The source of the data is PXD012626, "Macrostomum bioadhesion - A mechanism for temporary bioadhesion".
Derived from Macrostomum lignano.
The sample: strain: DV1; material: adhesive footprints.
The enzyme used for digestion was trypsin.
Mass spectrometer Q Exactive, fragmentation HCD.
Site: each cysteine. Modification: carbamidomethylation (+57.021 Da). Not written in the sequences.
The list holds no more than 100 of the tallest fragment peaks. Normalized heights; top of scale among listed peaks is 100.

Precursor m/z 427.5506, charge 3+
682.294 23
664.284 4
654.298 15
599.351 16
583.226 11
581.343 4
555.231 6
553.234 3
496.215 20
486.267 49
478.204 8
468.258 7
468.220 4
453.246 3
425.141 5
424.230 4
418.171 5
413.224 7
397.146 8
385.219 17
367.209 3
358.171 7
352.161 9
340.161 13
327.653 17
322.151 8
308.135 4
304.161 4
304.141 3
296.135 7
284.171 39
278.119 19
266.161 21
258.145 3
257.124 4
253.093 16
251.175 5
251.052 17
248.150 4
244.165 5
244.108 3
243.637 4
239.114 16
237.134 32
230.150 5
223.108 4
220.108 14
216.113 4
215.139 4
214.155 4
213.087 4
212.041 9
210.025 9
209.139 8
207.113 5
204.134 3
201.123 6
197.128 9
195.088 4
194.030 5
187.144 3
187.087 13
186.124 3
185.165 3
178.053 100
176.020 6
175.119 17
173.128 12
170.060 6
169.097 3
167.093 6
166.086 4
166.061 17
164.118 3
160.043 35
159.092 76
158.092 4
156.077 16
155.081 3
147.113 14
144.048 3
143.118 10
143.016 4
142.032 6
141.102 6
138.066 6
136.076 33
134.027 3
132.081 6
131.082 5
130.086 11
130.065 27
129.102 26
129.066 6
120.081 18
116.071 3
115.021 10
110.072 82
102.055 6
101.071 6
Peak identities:
ion	m/z
y1 +K	147.113
y2 +H	284.171
y3 +T	385.219
y4 +T	486.267
y4^2	243.637
y5 +I	599.351
b2 +VH	237.134
b3 +D	352.161
b5 +SG	496.215
b6 +W	682.294
y1-H2O	129.102
y1-NH3	130.086
y2-H2O	266.161
y3-H2O	367.209
y4-H2O	468.258
y5-H2O	581.343
b5-H2O	478.204
b6-H2O	664.284
a2	209.139
a5	468.220
a6	654.298
internal TTH-H2O	322.151
internal TTH	340.161
internal HDSG	397.146
internal ITTH	453.246
immonium H	110.072
immonium W	159.092
Sequence: VHDSGWITTHK (0.99)
PTMs: none | Elemental formula: C57H85N17O17 | Theoretical neutral mass: 1279.6309 Da | Mass error: -0.8 ppm | Matched intensity: 44% | Order not fixed by the main ion series: V1-H2, S4-G5